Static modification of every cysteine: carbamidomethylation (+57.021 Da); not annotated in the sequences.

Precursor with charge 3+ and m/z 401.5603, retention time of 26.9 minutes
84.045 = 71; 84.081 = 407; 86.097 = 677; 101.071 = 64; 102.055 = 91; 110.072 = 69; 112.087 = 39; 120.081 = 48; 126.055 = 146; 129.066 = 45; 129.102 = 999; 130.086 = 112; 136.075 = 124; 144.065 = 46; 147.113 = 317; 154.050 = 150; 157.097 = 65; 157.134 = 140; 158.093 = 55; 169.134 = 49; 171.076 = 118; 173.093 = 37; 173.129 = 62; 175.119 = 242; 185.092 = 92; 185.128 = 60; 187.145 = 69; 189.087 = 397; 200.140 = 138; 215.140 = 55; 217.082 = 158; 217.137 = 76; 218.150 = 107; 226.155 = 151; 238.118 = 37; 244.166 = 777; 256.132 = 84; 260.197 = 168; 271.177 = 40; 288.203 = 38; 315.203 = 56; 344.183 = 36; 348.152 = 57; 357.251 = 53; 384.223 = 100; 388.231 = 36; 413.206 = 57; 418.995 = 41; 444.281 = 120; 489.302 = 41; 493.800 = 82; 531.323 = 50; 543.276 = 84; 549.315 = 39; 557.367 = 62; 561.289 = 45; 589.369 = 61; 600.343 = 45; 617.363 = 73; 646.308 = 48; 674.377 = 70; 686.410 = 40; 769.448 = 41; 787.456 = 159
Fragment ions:
147.11  y1 +K
244.17  y2 +P
357.25  y3 +I
444.28  y4 +S
557.37  y5 +L
686.41  y6 +E
787.46  y7 +T
493.80  y9^2 +AK
217.08  b2 +SE
646.31  b6
129.10  y1-18
130.09  y1-17
226.16  y2-18
769.45  y7-18
549.32  y10-18^2
189.09  a2
344.18  internal TEL
84.05  imm E-18
84.08  imm K-17
86.10  imm L/I
102.06  imm E
Match: SEAKTELSIPK
Reliability: very strong
Could also be: none close
Precursor mass error: +3.0 ppm
Explained intensity: 60%
Bond coverage: 8 of 10
Protein: Titin (Ttn, A2ASS6)
Taxon: Mus musculus
Neutral mass: 1201.659 Da

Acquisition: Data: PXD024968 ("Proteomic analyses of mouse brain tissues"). Derived from Mus musculus. The study examines brain proteome changes in a creatine transporter (Slc6a8) knockout mouse model of creatine transporter deficiency and the effect of intranasal dodecyl creatine ester treatment. Label-free proteomics was done on cortex, hippocampus, cerebellum, brain stem and muscle from wild-type, vehicle-treated knockout and treated knockout mice (8 per group). This run set holds vehicle-treated knockout and wild-type mice. Proteins were subjected to digestion with trypsin. The measurements used Q Exactive HF as the mass spectrometer and HCD for fragmentation.